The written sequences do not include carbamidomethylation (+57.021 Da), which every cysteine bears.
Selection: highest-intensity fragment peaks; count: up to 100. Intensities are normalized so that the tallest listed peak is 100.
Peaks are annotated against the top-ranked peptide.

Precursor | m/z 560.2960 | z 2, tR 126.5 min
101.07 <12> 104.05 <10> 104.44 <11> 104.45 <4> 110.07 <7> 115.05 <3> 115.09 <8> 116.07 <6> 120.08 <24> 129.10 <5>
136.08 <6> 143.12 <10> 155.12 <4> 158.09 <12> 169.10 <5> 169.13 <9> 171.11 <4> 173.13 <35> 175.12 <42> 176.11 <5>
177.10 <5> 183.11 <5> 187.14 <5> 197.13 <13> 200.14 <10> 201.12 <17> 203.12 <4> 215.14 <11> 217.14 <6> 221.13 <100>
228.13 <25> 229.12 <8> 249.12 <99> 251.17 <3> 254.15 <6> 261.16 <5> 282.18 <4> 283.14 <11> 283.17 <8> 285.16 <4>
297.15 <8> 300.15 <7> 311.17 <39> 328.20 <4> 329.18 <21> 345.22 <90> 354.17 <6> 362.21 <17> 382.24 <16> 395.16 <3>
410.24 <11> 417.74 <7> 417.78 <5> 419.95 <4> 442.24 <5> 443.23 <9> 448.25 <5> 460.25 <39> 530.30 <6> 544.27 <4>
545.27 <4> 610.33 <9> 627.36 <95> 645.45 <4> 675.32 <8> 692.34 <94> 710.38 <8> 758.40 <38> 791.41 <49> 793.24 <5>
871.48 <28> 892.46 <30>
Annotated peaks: 104.05 -> imm M | 115.05 -> b2 | 143.12 -> int GL-CO | 158.09 -> y1-NH3 | 171.11 -> int GL | 173.13 -> int TV-CO | 175.12 -> y1 | 183.11 -> int TV-H2O | 187.14 -> int LT-CO | 197.13 -> int LT-H2O | 200.14 -> a3 | 201.12 -> int TV | 215.14 -> int LT | 228.13 -> b3 | 311.17 -> b4-H2O | 328.20 -> y3-NH3 | 329.18 -> b4 | 345.22 -> y3 | 410.24 -> b5-H2O | 442.24 -> y4-H2O | 443.23 -> y4-NH3 | 460.25 -> y4 | 544.27 -> y5-NH3 | 692.34 -> y6 | 791.41 -> y7 | 892.46 -> y8
Candidate: GGLTVMTN[Deamidated]GIR, 99%
Elemental formula: C46H82N14O16S
Share of listed intensity explained: 48%
Cleavages seen: 7 of 10
Protein match: 30S ribosomal protein S1 (rpsA, A0ABR4RBB5)
Measured neutral mass: 1118.577 Da
Residues whose order the peaks leave open: M6-T7, G9-I10

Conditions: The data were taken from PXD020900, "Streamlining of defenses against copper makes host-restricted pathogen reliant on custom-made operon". The origin of the sample is Bordetella bronchiseptica. Sample details: material: cells; medium: Stainer-Scholte medium. The peptides result from digestion with trypsin. Instrument for these spectra: Q Exactive.